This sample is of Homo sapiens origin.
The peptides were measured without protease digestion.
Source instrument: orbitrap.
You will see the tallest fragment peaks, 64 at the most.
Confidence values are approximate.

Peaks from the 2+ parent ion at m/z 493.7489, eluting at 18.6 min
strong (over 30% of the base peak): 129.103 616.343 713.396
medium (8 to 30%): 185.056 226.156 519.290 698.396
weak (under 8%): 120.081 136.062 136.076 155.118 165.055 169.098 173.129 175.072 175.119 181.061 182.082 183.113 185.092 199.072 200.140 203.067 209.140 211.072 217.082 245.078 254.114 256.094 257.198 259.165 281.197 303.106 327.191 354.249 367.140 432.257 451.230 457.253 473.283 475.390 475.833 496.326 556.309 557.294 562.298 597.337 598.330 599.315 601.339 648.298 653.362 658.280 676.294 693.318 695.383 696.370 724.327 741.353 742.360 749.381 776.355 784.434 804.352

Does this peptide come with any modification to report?
No, nothing to report.

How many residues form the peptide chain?
Number of residues: 10.

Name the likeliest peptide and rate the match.
DSAPPSSVAR 0.99

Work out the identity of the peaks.
m/z 169.098: int AP
m/z 175.072: a2
m/z 175.119: y1
m/z 185.056: b2-H2O
m/z 185.092: int PS
m/z 203.067: b2
m/z 256.094: b3-H2O
m/z 432.257: y4
m/z 519.290: y5
m/z 598.330: y6-H2O
m/z 599.315: y6-NH3
m/z 616.343: y6
m/z 695.383: y7-H2O
m/z 696.370: y7-NH3
m/z 713.396: y7
m/z 784.434: y8

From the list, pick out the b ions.
b2.